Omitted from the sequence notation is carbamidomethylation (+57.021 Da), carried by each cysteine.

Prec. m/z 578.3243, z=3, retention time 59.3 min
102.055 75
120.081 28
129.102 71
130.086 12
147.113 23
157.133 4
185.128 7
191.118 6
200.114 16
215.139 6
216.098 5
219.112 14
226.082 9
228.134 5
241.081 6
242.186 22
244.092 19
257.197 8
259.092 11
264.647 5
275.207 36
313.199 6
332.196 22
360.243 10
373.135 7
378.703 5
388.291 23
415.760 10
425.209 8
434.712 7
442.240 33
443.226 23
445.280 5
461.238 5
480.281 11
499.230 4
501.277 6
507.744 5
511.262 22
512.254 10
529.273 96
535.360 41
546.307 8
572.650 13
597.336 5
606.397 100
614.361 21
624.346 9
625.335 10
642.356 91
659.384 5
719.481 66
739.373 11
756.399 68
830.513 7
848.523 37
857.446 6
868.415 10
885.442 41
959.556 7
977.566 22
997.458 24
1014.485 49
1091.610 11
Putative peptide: (carb)-RIESLNEEIAFLKK
Reliability: near certain
Bond coverage: 13 of 13; Observed mass: 1731.951 Da; Order not shown by the fragments: none
Assignments: 147.11 (y1); 275.21 (y2); 388.29 (y3); 535.36 (y4); 606.40 (y5); 719.48 (y6); 360.24 (y6(2+)); 848.52 (y7); 977.57 (y8); 1091.61 (y9); 546.31 (y9(2+)); 200.11 (b1); 313.20 (b2); 442.24 (b3); 529.27 (b4); 642.36 (b5); 756.40 (b6); 378.70 (b6(2+)); 885.44 (b7); 443.23 (b7(2+)); 1014.49 (b8); 507.74 (b8(2+)); 129.10 (y1-H2O); 130.09 (y1-NH3); 257.20 (y2-H2O); 830.51 (y7-H2O); 415.76 (y7-H2O(2+)); 959.56 (y8-H2O); 480.28 (y8-H2O(2+)); 425.21 (b3-NH3); 511.26 (b4-H2O); 624.35 (b5-H2O); 625.34 (b5-NH3); 739.37 (b6-NH3); 868.42 (b7-NH3); 434.71 (b7-NH3(2+)); 997.46 (b8-NH3); 499.23 (b8-NH3(2+)); 501.28 (a4); 614.36 (a5); 857.45 (a7); 572.65 (parent-NH3(3+)); 157.13 (int. IA-CO); 185.13 (int. IA); 191.12 (int. AF-CO); 216.10 (int. NE-CO); 219.11 (int. AF); 226.08 (int. NE-H2O); 228.13 (int. LN); 241.08 (int. EE-H2O); 242.19 (int. LK); 244.09 (int. NE); 259.09 (int. EE); 332.20 (int. IAF); 373.14 (int. NEE); 445.28 (int. IAFL); 461.24 (int. EIAF); 102.06 (imm. E); 120.08 (imm. F)

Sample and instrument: The sample was obtained from Homo sapiens. Sample conditions: run type: fraction series; material: ureter tissue; clinical group: healthy; extract: whole tissue protein extract, OFFGel isoelectric focusing prefractionation, tryptic digest; method: Q Exactive, 120 min reversed-phase gradient, DDA; fraction: OFFGel fraction 4. Cleaved with trypsin. Peptides were fragmented with HCD.